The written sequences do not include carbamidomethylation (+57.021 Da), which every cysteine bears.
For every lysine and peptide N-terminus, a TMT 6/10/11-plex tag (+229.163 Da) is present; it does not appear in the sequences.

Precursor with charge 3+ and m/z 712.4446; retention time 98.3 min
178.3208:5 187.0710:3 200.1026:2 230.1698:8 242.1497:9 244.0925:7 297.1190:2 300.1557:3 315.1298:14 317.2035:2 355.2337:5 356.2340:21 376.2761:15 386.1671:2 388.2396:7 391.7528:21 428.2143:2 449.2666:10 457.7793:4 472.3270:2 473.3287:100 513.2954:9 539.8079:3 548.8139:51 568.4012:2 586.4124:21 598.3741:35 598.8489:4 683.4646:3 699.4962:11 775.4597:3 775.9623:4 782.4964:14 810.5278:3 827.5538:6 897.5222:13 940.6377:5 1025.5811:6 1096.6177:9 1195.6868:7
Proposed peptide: SAPLIADQAVLQLLPK
Reliability: 99%
Close rivals: none in contention
Theoretical neutral mass: 2134.3131 Da
Error: -0.5 ppm
Intensity explained: 69%
Cleavages seen: 13 of 15
Protein: Neutral cholesterol ester hydrolase 1 (NCEH1, Q6PIU2)
Location: 324-339
Residues the ladder does not order: P3-L4, I5-A6
Marked peaks:
int(AD): 187.0710
int(QA): 200.1026
cleaved tag: 230.1698
int(LQ): 242.1497
int(DQ): 244.0925
int(IAD): 300.1557
int(ADQ): 315.1298
b1: 317.2035
int(LQL): 355.2337
y1: 376.2761
int(ADQA): 386.1671
b2: 388.2396
int(IADQ): 428.2143
y2: 473.3287
y3-H2O: 568.4012
y3: 586.4124
b4: 598.3741
y4: 699.4962
b6: 782.4964
y5-NH3: 810.5278
y5: 827.5538
b7: 897.5222
y6: 940.6377
b8: 1025.5811
b9: 1096.6177
b10: 1195.6868

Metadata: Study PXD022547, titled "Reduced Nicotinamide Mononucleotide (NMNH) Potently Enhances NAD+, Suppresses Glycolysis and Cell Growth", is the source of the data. Sample species: Homo sapiens. Protein digestion was performed with trypsin. Data were collected with HCD fragmentation on Orbitrap Fusion Lumos.